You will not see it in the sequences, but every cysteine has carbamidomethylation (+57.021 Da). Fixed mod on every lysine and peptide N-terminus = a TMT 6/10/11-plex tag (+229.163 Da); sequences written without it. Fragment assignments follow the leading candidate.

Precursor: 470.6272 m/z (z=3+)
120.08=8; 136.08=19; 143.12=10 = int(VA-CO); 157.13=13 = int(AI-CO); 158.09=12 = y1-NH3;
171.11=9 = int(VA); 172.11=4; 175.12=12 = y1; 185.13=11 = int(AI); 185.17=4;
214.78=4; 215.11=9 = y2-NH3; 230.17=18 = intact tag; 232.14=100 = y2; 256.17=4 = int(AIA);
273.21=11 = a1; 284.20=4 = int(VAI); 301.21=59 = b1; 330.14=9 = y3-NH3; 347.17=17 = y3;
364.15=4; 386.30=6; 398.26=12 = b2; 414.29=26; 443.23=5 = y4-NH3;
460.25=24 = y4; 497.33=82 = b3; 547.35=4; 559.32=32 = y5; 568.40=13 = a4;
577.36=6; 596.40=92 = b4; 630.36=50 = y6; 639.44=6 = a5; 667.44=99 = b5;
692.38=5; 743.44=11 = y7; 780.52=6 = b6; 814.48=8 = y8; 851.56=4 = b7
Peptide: APVVAIAVLDGR
ID confidence: near certain
Formula: C61[13C]4H113N16[15N]O17 | Share of listed intensity explained: 89% | Cleavages seen: 11 of 11 | Protein's organism: Homo sapiens | Neutral mass: 1408.860 Da

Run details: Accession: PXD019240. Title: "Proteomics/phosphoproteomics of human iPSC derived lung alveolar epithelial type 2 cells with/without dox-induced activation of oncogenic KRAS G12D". Taxonomy: Homo sapiens. Recorded for this sample: strain: iPSC line with NKX2-1 GFP and SFTPC tdTomato reporters; material: iPSC-derived alveolar epithelial type 2 cells; genotype: doxycycline-inducible KRAS G12D in AAVS1; extract: whole proteome; tmt mix: doxycycline vs vehicle. The peptides result from digestion with trypsin. What were the spectra measured on? Q Exactive HF-X. Note that fragments of known charge are reported as if singly charged.